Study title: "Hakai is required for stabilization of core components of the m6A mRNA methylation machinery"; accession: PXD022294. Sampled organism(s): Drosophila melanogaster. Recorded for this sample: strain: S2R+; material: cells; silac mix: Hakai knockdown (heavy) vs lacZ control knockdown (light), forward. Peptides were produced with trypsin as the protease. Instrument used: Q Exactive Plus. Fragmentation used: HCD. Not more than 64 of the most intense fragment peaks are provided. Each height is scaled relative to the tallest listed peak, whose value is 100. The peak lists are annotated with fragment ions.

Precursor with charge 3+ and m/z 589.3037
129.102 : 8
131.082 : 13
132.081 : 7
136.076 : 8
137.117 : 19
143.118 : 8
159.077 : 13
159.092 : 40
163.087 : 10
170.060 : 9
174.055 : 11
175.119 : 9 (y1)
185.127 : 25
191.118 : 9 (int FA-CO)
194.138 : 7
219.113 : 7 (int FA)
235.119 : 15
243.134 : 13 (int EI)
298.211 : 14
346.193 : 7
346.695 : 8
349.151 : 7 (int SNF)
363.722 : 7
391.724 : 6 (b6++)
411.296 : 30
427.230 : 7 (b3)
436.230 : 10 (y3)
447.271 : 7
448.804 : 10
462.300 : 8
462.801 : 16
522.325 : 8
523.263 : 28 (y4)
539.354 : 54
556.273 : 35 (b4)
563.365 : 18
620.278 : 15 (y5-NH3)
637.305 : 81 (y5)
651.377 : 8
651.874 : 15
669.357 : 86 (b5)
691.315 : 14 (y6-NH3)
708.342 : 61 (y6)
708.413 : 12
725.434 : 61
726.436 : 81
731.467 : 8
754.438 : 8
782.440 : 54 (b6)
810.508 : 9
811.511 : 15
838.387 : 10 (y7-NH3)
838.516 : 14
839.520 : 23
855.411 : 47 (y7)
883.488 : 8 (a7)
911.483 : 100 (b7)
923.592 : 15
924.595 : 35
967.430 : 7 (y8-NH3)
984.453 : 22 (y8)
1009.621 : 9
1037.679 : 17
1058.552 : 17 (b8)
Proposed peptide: (+42.01)-RLDEILEFANSNFR
Probability: 80%
Runners-up: none close
Precursor neutral mass: 1764.889 Da